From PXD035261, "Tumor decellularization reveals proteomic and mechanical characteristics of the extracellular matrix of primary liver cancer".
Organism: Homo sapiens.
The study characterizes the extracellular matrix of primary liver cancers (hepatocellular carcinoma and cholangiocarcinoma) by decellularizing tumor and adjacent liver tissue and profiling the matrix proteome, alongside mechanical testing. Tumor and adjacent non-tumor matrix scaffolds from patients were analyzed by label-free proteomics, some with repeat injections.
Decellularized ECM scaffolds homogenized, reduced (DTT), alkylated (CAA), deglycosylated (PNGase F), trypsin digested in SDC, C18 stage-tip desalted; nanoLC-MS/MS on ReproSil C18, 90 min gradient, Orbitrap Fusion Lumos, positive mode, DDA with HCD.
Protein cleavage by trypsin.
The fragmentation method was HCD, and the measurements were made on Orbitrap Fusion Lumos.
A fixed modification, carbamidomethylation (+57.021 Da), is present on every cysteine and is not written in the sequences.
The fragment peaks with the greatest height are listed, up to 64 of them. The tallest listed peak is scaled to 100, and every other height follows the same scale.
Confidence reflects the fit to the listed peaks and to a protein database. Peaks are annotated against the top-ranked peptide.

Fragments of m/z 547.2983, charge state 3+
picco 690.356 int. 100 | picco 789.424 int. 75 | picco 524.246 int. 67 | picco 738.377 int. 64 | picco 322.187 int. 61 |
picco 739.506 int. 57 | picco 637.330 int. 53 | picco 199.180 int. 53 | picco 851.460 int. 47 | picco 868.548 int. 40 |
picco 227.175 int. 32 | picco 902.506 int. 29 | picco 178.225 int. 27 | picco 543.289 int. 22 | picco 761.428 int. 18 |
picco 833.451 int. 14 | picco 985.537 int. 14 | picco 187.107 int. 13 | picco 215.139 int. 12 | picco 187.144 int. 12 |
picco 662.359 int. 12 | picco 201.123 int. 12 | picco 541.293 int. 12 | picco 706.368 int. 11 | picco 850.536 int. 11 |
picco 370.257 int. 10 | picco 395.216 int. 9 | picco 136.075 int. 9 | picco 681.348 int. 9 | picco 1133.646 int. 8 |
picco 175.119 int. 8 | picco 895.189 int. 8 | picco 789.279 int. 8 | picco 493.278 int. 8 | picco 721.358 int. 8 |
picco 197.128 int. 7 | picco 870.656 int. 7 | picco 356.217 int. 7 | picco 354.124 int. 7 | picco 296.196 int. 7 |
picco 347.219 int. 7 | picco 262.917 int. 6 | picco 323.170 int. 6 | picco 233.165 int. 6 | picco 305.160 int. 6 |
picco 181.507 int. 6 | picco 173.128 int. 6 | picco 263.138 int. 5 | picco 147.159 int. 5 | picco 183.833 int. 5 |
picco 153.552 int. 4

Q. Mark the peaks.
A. 175.119 -> y1; 322.187 -> y2; 524.246 -> y4; 637.330 -> y5; 738.377 -> y6; 851.460 -> y7; 543.289 -> b5; 690.356 -> b6; 789.424 -> b7; 395.216 -> b7²⁺; 902.506 -> b8; 305.160 -> y2-NH3; 833.451 -> y7-H2O; 985.537 -> b9-H2O; 493.278 -> b9-H2O²⁺; 662.359 -> a6; 761.428 -> a7; 541.293 -> parent-H2O³⁺; 173.128 -> int. LS-CO; 187.144 -> int. LT-CO; 197.128 -> int. LT-H2O; 201.123 -> int. LS; 215.139 -> int. LT

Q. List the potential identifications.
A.
  RLGDTFVLTLSDFR: 0.99

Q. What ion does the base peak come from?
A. Identity of m/z 690.356: b6 - the first 6 residues (RLGDTF), charge 1+.

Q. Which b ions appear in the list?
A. b5, b6, b7 and b8.

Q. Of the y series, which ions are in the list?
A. y1, y2, y4, y5, y6 and y7.

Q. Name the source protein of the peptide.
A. T-cell surface glycoprotein CD8 alpha chain (CD8A, P01732), residues 93 to 106.